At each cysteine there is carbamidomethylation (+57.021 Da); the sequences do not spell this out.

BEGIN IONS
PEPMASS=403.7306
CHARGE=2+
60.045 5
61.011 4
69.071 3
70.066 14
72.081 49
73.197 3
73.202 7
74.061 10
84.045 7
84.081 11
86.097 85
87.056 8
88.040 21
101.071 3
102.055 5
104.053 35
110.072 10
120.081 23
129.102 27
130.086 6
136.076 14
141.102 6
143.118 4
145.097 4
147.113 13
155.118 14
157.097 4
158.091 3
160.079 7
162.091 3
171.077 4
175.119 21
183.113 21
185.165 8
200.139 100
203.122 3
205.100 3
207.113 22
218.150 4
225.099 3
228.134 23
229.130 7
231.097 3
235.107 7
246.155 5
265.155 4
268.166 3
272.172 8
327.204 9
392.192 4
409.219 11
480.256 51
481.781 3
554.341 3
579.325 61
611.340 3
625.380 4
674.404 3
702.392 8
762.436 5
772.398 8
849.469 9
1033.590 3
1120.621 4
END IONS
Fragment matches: 175.119 -> y1 +R, 246.155 -> y2 +A, 409.219 -> y3 +Y, 480.256 -> y4 +A, 579.325 -> y5 +V, 228.134 -> b2 +NL, 327.204 -> b3 +V, 158.091 -> y1-NH3, 229.130 -> y2-NH3, 392.192 -> y3-NH3, 87.056 -> a1, 200.139 -> a2, 207.113 -> internal-AY-CO, 235.107 -> internal-AY, 72.081 -> imm V, 86.097 -> imm L/I, 136.076 -> imm Y
Proposed sequence: NLVAYAR, 99%
Mods: none; Theoretical neutral mass: 805.4446 Da; Precursor error: +2.5 ppm; Bond coverage: 5 of 6; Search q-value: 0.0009; Source protein: Beta-hexosaminidase (NEMVEDRAFT_v1g248668, A7T3N0); Location: 234-240

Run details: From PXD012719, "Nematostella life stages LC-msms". Sample: Nematostella vectensis. The study compares proteomes, especially toxin abundances, across life stages of the sea anemone Nematostella vectensis. Unfertilized eggs (4 replicates) were re-run separately from other stages to avoid carry-over of abundant adult toxins, and one adult female sample was re-run for comparability with the earlier dataset. Proteins were subjected to digestion with trypsin. The measurements were made on Q Exactive. These are deconvoluted peaks, so an ion of higher charge, the precursor included, can appear at its 1+ m/z.